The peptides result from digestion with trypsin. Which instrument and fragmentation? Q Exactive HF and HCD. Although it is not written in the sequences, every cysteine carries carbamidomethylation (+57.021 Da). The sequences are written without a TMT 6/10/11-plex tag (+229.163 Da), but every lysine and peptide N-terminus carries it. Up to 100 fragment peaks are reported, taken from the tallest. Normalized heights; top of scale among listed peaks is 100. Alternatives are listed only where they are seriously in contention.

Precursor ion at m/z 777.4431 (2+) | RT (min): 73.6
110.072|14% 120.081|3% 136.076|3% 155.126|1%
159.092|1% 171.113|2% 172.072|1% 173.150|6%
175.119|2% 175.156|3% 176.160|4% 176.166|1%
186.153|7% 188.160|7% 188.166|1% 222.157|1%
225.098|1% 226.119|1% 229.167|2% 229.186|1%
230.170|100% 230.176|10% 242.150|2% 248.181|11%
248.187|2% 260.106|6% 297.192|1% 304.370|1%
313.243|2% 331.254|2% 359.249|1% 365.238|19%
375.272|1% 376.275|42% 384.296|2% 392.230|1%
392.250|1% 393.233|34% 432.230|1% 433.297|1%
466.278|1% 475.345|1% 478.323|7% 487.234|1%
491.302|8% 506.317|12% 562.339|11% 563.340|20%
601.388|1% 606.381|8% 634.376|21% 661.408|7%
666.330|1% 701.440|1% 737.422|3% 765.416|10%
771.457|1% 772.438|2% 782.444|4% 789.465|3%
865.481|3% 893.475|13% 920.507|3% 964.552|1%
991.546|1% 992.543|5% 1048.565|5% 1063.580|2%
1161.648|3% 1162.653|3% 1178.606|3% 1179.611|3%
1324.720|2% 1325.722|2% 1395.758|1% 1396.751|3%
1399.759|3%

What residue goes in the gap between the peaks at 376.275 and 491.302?
The spacing comes out at 115.027. That corresponds to aspartate (D), residue mass 115.027.

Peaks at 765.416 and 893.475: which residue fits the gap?
The spacing comes out at 128.059. That corresponds to glutamine (Q), residue mass 128.059.

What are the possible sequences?
YLGAMQVADK
How sure: almost certain

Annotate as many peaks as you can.
376.275	y1 +K
491.302	y2 +D
562.339	y3 +A
661.408	y4 +V
789.465	y5 +Q
920.507	y6 +M
991.546	y7 +A
1048.565	y8 +G
1161.648	y9 +L
393.233	b1 +Y
506.317	b2 +L
563.340	b3 +G
634.376	b4 +A
765.416	b5 +M
893.475	b6 +Q
992.543	b7 +V
1063.580	b8 +A
1178.606	b9 +D
359.249	y1-NH3
771.457	y5-H2O
772.438	y5-NH3
365.238	a1
478.323	a2
606.381	a4
737.422	a5
865.481	a6
964.552	a7
171.113	LG internal
242.150	LGA internal
260.106	MQ internal
136.076	imm. Y
230.170	intact tag
1162.653	y9+i
1179.611	b9+i